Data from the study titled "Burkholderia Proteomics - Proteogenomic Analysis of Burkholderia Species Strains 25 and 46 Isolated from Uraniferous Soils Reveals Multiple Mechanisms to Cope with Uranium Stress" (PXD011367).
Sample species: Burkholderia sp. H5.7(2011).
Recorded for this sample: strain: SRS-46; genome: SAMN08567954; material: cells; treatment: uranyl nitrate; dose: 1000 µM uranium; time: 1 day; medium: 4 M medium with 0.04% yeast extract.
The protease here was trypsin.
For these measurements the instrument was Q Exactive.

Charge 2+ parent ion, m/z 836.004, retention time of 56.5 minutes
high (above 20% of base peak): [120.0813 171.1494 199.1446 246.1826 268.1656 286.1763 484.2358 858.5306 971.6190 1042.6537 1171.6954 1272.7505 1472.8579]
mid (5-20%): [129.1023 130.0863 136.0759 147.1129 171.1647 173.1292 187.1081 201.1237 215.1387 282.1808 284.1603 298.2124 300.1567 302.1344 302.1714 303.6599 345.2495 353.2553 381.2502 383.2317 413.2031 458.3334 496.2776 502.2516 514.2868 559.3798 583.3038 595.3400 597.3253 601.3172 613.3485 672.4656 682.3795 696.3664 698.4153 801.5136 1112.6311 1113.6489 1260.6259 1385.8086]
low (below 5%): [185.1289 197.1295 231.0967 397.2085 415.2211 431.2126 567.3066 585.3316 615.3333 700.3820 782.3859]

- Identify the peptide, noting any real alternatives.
  VVSLTEAIGELTLVVK [99%]

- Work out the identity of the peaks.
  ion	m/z
y8	858.53
a2	171.15
b2	199.14
b3-H2O	268.17
y9	971.62
y10	1042.65
b3	286.18
y12	1272.75
y11	1171.70
y14	1472.86
y2	246.18
b4-H2O	381.25
int SL-CO	173.13
y1-H2O	129.10
int SL	201.12
y3	345.25
int SLT-H2O	284.16
y4	458.33
y6	672.47
int TEA	302.13
int SLT	302.17
y1	147.11
y1-NH3	130.09
y5	559.38
b11	1112.63
b7-H2O	682.38
int IGE	300.16
int LT	215.14
y7	801.51
int VS	187.11
int AI	185.13
int SLTE	431.21
b7	700.38
int LTEA	415.22
int LT-H2O	197.13
int TE	231.10

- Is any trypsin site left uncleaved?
  Missed sites: 0.

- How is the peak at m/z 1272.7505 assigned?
  For m/z 1272.7505, the assignment is y12: the last 12 residues (TEAIGELTLVVK), charge 1+.

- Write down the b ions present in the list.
  b2, b3, b7 and b11.

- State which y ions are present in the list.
  y1, y2, y3, y4, y5, y6, y7, y8, y9, y10, y11, y12 and y14.